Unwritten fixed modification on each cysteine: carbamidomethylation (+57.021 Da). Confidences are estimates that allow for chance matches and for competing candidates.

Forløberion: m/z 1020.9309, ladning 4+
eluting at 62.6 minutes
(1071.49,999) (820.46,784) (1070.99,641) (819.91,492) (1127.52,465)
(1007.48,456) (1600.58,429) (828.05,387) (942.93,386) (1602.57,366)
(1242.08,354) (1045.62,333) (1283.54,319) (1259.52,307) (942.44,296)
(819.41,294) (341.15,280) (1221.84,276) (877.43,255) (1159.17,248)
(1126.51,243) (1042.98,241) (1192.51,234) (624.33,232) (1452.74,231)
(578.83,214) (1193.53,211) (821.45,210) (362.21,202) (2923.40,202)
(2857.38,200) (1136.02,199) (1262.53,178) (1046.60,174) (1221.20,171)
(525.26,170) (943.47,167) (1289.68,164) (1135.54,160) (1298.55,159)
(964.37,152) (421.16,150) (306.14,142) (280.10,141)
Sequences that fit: {"AYANSTDM[Oxidation]NRDDDNPDQGAEMDGQ[Deamidated]YDEPKPVVYGSAK": "leaning", "AYANSTDM[Oxidation]NRDDDN[Deamidated]PDQGAEMDGQYDEPKPVVYGSAK": "doubtful"}
Neutral mass: 4079.694 Da
Peak identities (top candidate):
b3: 306.14
internal PDQ: 341.15
y4: 362.21
y5: 525.26
y11-H2O 2+: 578.83
y6: 624.33
y15 2+: 819.91
y8: 820.46
y23 3+: 828.05
y16 2+: 877.43
y17 2+: 942.93
y18 2+: 1007.48
y19 2+: 1042.98
y10: 1045.62
y20 2+: 1071.49
y21-H2O 2+: 1126.51
y21 2+: 1135.54
y33 3+: 1221.20
b34 3+: 1259.52
y12: 1289.68
y24 2+: 1298.55
y13: 1452.74

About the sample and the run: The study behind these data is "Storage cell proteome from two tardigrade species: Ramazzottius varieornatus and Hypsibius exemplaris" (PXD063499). The study covers Ramazzottius varieornatus and Hypsibius exemplaris. Recorded for this sample: material: storage cells; treatment: starved 48 h. Proteins were proteolysed with trypsin. Data were collected with HCD fragmentation on Orbitrap Exploris 480.